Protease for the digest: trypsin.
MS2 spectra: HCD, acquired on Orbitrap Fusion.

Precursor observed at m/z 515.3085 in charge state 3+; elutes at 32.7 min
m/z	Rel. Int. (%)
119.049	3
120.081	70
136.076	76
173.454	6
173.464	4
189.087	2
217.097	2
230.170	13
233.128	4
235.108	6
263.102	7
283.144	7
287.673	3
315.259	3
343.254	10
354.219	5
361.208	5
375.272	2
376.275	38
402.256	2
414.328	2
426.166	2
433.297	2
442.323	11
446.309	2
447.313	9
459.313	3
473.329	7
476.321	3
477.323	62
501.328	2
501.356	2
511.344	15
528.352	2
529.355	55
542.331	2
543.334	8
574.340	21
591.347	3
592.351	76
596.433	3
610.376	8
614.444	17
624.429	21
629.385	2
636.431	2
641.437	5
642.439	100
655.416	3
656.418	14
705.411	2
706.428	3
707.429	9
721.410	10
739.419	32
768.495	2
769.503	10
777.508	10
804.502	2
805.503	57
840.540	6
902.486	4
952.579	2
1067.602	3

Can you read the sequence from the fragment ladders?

A precursor at m/z 515.3085 with charge 3+ means a neutral mass of 1542.904 Da.

The y series is read from the C-terminus and starts from water plus a proton (19.018):
y1 376.275: +357.257 = K(+229.16)
y2 477.323: +101.048 = T
y3 592.351: +115.028 = D
y4 739.419: +147.068 = F
y5 902.486: +163.067 = Y
Subtract the last y ion from the whole peptide (MH+): 641.42 = a stretch of undetermined residues

b series, N-terminal residue first, counted from a proton (1.007):
b1 343.254: +342.247 = L/I with the terminal +229.16
b2 442.323: +99.069 = V
b3 529.355: +87.032 = S
b4 642.439: +113.084 = L/I
b5 805.503: +163.064 = Y
b6 952.579: +147.076 = F
b7 1067.602: +115.023 = D
The gap from the last b ion to the whole peptide (MH+, less water) is 458.30, which corresponds to tentatively K(+229.16) + T, order unknown

The peptide that matches is [TMT6plex]-LVSLYFDTK[TMT6plex], with a calculated mass of 1542.906 Da. Caveat: nothing in these steps tells L from I.

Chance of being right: 99%
Fragment matches: imm(F) 120.081, imm(Y) 136.076, tag ion 230.170, internal-FD-CO 235.108, internal-FD 263.102, y3-H2O++ 287.673, a1 315.259, b1 343.254, y4-H2O++ 361.208, y1 376.275, a2 414.328, internal-YFD 426.166, b2 442.323, y2-H2O 459.313, y2 477.323, a3 501.356, b3-H2O 511.344, b3 529.355, y3-H2O 574.340, y3 592.351, a4 614.444, b4-H2O 624.429, b4 642.439, y4-H2O 721.410, y4 739.419, a5 777.508, b5 805.503, y5 902.486, b6 952.579, b7 1067.602